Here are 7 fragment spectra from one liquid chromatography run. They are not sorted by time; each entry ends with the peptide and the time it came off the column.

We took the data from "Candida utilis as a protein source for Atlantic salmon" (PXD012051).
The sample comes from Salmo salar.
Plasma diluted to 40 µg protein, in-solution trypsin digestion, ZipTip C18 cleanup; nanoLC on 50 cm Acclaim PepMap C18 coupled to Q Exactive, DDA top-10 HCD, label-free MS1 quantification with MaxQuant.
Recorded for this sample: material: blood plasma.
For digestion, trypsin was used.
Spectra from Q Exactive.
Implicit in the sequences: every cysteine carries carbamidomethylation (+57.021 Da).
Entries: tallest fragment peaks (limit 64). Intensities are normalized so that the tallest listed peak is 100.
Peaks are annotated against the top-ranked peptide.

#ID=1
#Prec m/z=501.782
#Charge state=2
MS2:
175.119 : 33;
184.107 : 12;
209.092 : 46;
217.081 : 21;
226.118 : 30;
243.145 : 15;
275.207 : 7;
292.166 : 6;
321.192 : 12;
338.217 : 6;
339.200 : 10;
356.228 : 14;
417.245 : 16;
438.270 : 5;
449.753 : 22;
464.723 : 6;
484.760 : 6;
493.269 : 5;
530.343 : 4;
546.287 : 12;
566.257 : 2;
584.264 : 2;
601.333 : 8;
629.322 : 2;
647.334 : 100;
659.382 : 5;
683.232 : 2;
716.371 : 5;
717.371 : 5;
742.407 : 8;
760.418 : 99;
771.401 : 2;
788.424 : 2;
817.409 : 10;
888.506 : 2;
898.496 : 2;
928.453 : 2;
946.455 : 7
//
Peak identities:
647.334	y5
760.418	y6
175.119	y1
226.118	b2-NH3
417.245	y3
243.145	b2
356.228	b3
546.287	y4
339.200	b3-NH3
742.407	y6-H2O
338.217	b3-H2O
493.269	p-NH3++
629.322	y5-H2O
888.506	y7
Best match: NKLTELER
Match probability: 0.99
Recorded at 27.4 min

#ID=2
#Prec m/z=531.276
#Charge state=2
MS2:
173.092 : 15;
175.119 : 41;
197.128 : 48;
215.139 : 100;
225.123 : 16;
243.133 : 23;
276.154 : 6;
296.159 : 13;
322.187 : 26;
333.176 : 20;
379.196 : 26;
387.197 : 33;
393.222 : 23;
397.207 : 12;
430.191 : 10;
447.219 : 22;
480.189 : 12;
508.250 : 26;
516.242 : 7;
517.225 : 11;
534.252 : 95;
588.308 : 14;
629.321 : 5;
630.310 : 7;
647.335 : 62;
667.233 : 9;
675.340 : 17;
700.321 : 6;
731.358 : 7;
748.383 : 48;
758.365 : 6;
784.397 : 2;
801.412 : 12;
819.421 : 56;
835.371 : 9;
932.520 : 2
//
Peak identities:
215.139	a2
534.252	y5
647.335	y6
819.421	y8
748.383	y7
243.133	b2
447.219	y4
333.176	y3
225.123	b2-H2O
173.092	internal AT
296.159	b3-H2O
397.207	b4-H2O
801.412	y8-H2O
517.225	y5-NH3
430.191	y4-NH3
731.358	y7-NH3
630.310	y6-NH3
516.242	y5-H2O
276.154	y2
629.321	y6-H2O
Best match: ELATLSNGEK
Match probability: 0.99
Recorded at 31.3 min

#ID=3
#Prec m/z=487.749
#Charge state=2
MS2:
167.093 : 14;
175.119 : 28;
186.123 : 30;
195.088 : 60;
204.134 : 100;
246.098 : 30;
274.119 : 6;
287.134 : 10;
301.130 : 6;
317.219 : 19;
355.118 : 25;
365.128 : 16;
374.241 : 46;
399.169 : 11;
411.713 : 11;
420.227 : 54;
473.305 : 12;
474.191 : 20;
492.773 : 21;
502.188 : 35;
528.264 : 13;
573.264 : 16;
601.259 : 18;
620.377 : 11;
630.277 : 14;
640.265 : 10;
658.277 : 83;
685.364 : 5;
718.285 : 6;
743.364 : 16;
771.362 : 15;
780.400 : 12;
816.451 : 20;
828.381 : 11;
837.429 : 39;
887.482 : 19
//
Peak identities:
204.134	y2
658.277	b6
195.088	b2
374.241	y4
837.429	y8
502.188	b4
186.123	y2-H2O
355.118	b3
474.191	a4
317.219	y3
601.259	b5
743.364	a7
365.128	internal GCF
573.264	a5
771.362	b7
167.093	a2
630.277	a6
473.305	y5
780.400	y7
828.381	b8
620.377	y6
640.265	b6-H2O
301.130	b5++
Best match: HGCFVGLGK
Match probability: 0.99
Recorded at 31.7 min

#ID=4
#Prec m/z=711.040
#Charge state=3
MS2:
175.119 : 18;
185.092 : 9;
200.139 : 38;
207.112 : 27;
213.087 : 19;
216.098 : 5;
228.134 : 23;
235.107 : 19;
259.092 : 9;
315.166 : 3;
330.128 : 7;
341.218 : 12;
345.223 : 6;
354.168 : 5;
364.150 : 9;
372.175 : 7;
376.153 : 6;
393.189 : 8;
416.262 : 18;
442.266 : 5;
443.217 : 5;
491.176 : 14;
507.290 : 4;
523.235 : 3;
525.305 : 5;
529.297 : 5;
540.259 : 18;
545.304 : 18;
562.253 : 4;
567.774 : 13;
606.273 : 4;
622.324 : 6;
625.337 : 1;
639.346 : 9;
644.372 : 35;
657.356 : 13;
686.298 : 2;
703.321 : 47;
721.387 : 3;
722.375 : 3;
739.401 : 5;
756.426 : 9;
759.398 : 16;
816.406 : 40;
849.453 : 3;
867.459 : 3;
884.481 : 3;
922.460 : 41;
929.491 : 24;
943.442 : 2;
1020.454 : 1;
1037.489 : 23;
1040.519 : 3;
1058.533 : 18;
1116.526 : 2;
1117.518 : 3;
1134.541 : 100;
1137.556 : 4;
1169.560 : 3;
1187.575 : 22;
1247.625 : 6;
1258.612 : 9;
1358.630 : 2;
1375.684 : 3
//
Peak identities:
1134.541	y10
922.460	y8
200.139	a2
644.372	y6
1037.489	y9
228.134	b2
213.087	internal PD
416.262	y4
175.119	y1
545.304	y5
759.398	y7
491.176	internal PDYD
657.356	b6
567.774	y10++
341.218	b3
639.346	b6-H2O
756.426	b7
185.092	internal PD-CO
1247.625	y11
345.223	y3
216.098	internal TN
739.401	b7-NH3
442.266	b4
525.305	b5-H2O
315.166	internal TNV
867.459	b8-NH3
884.481	b8
1375.684	y12
1117.518	y10-NH3
1116.526	y10-H2O
1020.454	y9-NH3
Best match: NILTTNVQIPDYDVEAGIR
Match probability: 0.99
Likely also present: YAEELLYFSMR, charge 2, m/z 711.34; its peaks: b2 235.107, b3 364.150, y3 393.189, y4 540.259, b5 606.273, y5 703.321, y6 816.406, y7 929.491, y8 1058.533, y9 1187.575, y10 1258.612
Recorded at 106.0 min

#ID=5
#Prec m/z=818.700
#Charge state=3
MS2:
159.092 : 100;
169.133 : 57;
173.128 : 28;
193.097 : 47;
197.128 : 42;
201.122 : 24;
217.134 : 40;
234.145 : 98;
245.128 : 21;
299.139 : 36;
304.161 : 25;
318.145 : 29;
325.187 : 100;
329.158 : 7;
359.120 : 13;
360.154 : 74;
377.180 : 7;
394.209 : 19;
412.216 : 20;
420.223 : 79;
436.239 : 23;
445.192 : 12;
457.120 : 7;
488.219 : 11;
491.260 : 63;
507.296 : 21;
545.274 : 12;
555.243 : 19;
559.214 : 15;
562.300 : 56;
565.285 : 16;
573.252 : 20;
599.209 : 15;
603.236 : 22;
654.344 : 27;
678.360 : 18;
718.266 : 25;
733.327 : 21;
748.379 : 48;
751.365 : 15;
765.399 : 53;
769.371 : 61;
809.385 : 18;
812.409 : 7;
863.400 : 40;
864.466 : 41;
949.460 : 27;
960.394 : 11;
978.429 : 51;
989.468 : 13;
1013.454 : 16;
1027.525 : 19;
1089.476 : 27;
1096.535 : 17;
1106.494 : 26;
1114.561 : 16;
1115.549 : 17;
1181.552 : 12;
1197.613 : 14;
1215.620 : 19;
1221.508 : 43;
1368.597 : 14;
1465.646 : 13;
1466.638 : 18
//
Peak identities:
325.187	internal PVQ
159.092	W immonium
234.145	y2
420.223	y3
360.154	internal DPF
491.260	y4
169.133	internal PV-CO
562.300	y5
978.429	y8
748.379	y6
193.097	a2
1221.508	y10
197.128	internal PV
217.134	internal PF-CO
863.400	y7
318.145	b3
173.128	internal SI-CO
1089.476	y9-NH3
654.344	internal PVQSIE
1106.494	y9
718.266	internal PFDQDD
201.122	internal SI
245.128	internal PF
733.327	y12++
1466.638	y12 isotope
1368.597	y11
1465.646	y12
989.468	b9
359.120	internal DQD
545.274	b5
445.192	internal SIED
329.158	internal WAA
Best match: GYPVQSIEDPFDQDDWAAWSK
Match probability: 0.99
Likely also present: GNIDQNLALEGLTSYVSLETSTK, charge 3, m/z 818.42; its peaks: y4 436.239, y5 565.285, y7 765.399, y8 864.466, y10 1114.561
Recorded at 123.8 min

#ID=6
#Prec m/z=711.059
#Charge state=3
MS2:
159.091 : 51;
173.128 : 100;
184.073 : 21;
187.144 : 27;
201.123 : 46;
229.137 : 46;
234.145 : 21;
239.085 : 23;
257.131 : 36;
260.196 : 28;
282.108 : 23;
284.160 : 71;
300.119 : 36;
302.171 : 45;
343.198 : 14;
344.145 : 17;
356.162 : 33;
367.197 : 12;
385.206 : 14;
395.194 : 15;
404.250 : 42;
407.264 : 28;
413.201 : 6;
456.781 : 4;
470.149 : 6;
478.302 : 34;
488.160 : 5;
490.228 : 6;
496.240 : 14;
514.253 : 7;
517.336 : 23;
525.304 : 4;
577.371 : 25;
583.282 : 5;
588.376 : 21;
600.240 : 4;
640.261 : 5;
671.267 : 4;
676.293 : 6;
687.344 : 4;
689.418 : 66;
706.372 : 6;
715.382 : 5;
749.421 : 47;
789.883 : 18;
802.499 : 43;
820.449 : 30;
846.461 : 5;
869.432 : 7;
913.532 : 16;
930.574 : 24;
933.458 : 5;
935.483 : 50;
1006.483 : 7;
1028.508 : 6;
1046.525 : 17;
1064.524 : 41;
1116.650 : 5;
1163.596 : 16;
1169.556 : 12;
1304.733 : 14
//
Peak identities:
173.128	a2
284.160	b3-H2O
689.418	y7
159.091	W immonium
201.123	b2
302.171	b3
802.499	y8
404.250	y4
300.119	internal PDS
930.574	y9
282.108	internal PDS-H2O
517.336	y5
588.376	y6
234.145	y2
913.532	y9-NH3
343.198	internal QIT
1304.733	y12
514.253	internal PDSIT
413.201	internal LPDS
1116.650	y10
456.781	y9-H2O++
Best match: SITLPDSITSWQITAIGLSK
Match probability: 0.99
Recorded at 129.4 min

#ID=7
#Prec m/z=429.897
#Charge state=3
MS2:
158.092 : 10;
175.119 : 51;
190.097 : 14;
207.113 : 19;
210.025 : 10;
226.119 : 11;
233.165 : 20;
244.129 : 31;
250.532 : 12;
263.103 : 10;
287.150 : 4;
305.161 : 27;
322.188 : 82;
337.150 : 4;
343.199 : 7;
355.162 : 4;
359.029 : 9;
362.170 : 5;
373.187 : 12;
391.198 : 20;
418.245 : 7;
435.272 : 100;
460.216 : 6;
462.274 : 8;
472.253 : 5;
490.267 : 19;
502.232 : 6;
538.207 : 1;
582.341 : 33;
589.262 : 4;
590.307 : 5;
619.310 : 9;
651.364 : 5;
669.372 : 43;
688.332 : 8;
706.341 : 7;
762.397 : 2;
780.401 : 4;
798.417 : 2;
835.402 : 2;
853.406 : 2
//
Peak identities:
435.272	y3
322.188	y2
175.119	y1
669.372	y5
582.341	y4
244.129	b2
305.161	y2-NH3
391.198	b3
490.267	b4
373.187	b3-H2O
226.119	b2-H2O
263.103	internal DF
158.092	y1-NH3
619.310	b5
688.332	b6-H2O
462.274	a4
706.341	b6
418.245	y3-NH3
472.253	b4-H2O
362.170	internal DFV
651.364	y5-H2O
780.401	y6-H2O
835.402	b7-H2O
798.417	y6
853.406	b7
Best match: KDFVESFIFR
Match probability: 0.99
Recorded at 94.0 min